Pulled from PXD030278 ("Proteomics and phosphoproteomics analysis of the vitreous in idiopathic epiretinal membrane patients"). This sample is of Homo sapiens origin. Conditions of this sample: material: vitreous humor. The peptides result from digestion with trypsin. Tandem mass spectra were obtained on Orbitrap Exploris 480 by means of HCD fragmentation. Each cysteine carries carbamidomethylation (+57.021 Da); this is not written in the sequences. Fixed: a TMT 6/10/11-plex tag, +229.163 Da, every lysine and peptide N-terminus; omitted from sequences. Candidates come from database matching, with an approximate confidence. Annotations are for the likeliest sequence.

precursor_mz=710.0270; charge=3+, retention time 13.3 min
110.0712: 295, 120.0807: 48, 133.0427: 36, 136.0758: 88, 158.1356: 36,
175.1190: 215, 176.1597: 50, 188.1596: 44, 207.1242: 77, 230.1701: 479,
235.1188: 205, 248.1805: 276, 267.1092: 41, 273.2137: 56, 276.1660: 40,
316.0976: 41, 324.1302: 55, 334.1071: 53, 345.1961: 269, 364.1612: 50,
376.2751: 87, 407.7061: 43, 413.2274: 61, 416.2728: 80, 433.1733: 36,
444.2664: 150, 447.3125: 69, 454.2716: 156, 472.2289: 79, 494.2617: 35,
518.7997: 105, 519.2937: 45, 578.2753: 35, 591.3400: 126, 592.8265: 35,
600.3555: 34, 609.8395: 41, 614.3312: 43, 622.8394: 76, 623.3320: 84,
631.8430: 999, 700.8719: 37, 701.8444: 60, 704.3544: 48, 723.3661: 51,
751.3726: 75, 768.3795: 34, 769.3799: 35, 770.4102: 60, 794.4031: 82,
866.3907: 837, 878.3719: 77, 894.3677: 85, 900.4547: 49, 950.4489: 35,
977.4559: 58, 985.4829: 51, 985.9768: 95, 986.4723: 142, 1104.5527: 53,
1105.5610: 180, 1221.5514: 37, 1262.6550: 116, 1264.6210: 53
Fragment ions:
| m/z | ion |
|---|---|
| 631.8430 | y8 2+ |
| 866.3907 | b5 |
| 230.1701 | whole tag |
| 110.0712 | H immonium |
| 345.1961 | b1 |
| 175.1190 | y1 |
| 454.2716 | y5 2+ |
| 444.2664 | b2 |
| 591.3400 | b3 |
| 518.7997 | y6 2+ |
| 623.3320 | y8-NH3 2+ |
| 416.2728 | a2 |
| 622.8394 | y8-H2O 2+ |
| 751.3726 | b4 |
| 413.2274 | y3 |
| 723.3661 | a4 |
| 120.0807 | F immonium |
| 704.3544 | precursor-NH3 3+ |
| 267.1092 | EH internal |
| 276.1660 | y2 |
| 1221.5514 | b8 |
| 133.0427 | C(cam) immonium |
| 769.3799 | y10 2+ |
Best match: DVFCDPEEHKHTR - 0.99
Mods: only the fixed ones
Precursor mass error: +0.9 ppm
From protein: Opticin (OPTC, Q9UBM4)
Organism: Homo sapiens
Precursor neutral mass: 2127.059 Da
Residues whose order the peaks leave open: P6-E7, H9-K10